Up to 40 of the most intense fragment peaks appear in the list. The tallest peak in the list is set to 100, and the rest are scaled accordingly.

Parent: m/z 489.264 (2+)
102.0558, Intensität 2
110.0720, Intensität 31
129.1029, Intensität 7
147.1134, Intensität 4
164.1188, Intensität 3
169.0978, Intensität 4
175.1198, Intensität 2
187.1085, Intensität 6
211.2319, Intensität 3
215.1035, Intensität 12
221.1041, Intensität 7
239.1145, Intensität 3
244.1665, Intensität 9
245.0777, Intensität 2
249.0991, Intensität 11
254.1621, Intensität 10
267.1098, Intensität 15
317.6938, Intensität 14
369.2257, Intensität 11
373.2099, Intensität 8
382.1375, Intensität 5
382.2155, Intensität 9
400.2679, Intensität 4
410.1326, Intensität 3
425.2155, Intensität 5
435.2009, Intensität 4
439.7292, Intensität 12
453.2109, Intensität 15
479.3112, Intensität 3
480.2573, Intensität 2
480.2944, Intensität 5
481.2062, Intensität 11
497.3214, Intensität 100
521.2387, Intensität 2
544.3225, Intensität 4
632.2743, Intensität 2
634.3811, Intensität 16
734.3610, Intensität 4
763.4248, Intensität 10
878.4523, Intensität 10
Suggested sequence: VDEHPRPK
Chance of being right: 99%
Mods: none; Formula: C42H68N14O13; Calculated mass: 976.5090 Da; Explained intensity: 87%; Cleavages seen: 7 of 7; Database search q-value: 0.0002; Species: Drosophila melanogaster; Observed mass: 976.513 Da; Order not fixed by the main ion series: none
Peaks accounted for: 147.1134 y1, 244.1665 y2, 400.2679 y3, 497.3214 y4, 634.3811 y5, 317.6938 y5^2, 763.4248 y6, 382.2155 y6^2, 878.4523 y7, 439.7292 y7^2, 215.1035 b2, 481.2062 b4, 734.3610 b6, 129.1029 y1-H2O, 479.3112 y4-H2O, 480.2944 y4-NH3, 373.2099 y6-H2O^2, 187.1085 a2, 453.2109 a4, 480.2573 parent-H2O^2, 239.1145 int(EH-CO), 245.0777 int(DE), 249.0991 int(EH-H2O), 254.1621 int(PR), 267.1098 int(EH), 382.1375 int(DEH), 102.0558 imm. E, 110.0720 imm. H

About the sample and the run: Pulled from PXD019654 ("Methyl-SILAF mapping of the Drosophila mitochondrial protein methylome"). Organism of origin: Drosophila melanogaster. Cleavage enzyme: trypsin. Fragmented by HCD.